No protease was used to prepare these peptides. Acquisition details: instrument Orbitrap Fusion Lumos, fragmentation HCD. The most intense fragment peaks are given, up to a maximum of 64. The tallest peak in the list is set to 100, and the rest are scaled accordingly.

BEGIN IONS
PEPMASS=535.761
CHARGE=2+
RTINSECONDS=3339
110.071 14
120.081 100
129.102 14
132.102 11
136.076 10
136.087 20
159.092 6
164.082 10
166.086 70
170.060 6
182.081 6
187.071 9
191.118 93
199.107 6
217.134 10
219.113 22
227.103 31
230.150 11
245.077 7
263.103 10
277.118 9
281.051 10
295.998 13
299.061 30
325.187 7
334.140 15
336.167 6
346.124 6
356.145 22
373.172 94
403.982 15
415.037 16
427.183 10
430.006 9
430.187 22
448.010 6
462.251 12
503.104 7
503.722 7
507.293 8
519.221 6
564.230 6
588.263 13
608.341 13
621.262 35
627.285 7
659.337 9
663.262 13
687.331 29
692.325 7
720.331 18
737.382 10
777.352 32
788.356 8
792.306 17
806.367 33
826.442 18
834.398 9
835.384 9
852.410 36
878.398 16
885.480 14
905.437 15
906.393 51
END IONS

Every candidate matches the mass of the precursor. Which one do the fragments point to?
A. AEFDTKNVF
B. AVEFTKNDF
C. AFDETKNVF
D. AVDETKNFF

C, AFDETKNVF.

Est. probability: 0.99
Matched peaks: imm(F) 120.081; y1 166.086; a2 191.118; b2 219.113; b3 334.140; int(DET) 346.124; y4 507.293; b5 564.230; y5 608.341; b6 692.325; y6 737.382; b7-H2O 788.356; b7 806.367; y7-H2O 834.398; y7-NH3 835.384; y7 852.410; b8 905.437